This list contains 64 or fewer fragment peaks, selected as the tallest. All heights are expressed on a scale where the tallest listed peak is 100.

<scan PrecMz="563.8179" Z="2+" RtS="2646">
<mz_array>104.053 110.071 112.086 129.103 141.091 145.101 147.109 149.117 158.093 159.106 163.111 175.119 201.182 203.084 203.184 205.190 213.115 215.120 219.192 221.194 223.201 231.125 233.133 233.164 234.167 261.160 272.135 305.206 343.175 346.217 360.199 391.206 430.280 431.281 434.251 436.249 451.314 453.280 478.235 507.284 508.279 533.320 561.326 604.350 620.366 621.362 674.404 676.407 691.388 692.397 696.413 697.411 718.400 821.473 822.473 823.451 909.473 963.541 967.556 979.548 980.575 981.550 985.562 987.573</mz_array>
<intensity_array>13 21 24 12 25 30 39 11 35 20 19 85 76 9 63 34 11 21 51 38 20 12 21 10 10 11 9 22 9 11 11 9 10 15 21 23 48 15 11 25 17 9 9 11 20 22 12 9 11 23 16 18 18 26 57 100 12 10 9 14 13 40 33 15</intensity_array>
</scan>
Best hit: [iTRAQ8plex]-MALFAGGR, good
Monoisotopic mass: 1125.6272 Da
Precursor error: -5.2 ppm
Measured neutral mass: 1125.621 Da
Stretches of unproven order: A5-G7
Fragment annotation: immonium M = 104.053 | immonium R-NH3 = 112.086 | y1-NH3 = 158.093 | y1 = 175.119 | y3-NH3 = 272.135 | y4-NH3 = 343.175 | y4 = 360.199 | b1 = 436.249 | b2 = 507.284 | b3 = 620.366 | y7 = 691.388

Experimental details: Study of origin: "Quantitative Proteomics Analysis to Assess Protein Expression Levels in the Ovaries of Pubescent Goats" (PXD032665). Sample from Capra hircus. Sample details: strain: Anhui white goat; material: ovary; itraq mix: prepubertal and pubertal ovaries. Digestion enzyme: trypsin. Analysis was carried out on Q Exactive HF.